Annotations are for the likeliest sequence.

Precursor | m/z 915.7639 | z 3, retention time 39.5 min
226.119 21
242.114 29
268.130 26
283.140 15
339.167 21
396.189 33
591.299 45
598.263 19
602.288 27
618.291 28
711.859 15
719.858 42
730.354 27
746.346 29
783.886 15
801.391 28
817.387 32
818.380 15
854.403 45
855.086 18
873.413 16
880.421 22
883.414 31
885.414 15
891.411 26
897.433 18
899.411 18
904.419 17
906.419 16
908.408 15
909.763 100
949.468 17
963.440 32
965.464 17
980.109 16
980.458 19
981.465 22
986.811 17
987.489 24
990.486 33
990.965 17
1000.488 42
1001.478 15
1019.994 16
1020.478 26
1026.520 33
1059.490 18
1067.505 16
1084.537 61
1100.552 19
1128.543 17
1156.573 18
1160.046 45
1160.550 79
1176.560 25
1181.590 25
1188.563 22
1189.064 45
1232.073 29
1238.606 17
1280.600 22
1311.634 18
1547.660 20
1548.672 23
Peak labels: y6 (618.291); y8 +GA (746.346); y9 +A (817.387); y11 +GL (987.489); y12 +P (1084.537); y13 +P (1181.590); y13(2+) (591.299); y14 +G (1238.606); y19(2+) (883.414); y27(2+) (1232.073); y28(2+) +P (1280.600); b3 +QGP (283.140); b11 (980.458); b20(2+) (908.408); b22(2+) +LA (1000.488); y12-NH3 (1067.505); y21-NH3(2+) (981.465); b10-NH3 (906.419); b11-NH3 (963.440); b12-H2O (1059.490); b17-NH3 (1547.660); b20-H2O(2+) (899.411); b23-H2O(2+) (1019.994); b23-NH3(2+) (1020.478); precursor-H2O(3+) (909.763); internal GPS (242.114); internal GPP(+15.99) (268.130); internal PGGPS (396.189); b17-NH3 M+1 (1548.672)
Plausible peptides:
1) QGPGGPSGERGPP(+15.99)GP(+15.99)M(+15.99)GPPGLAGAP(+15.99)GESGR (very weak)
2) QGPGGPSGERGP(+15.99)P(+15.99)GPM(+15.99)GPPGLAGAP(+15.99)GESGR (very weak)
3) QGPGGPSGERGP(+15.99)P(+15.99)GP(+15.99)MGPPGLAGAP(+15.99)GESGR (very weak)
These differ only in where the modification sits.

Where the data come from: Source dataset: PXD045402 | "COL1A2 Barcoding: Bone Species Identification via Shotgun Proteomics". Sample details: material: bone; organism: Xiphias gladius (swordfish); extract: EDTA-decalcified, heat-gelatinized collagen, trypsin digest. Proteins were cut into peptides with trypsin. Acquisition details: instrument Q Exactive, fragmentation HCD.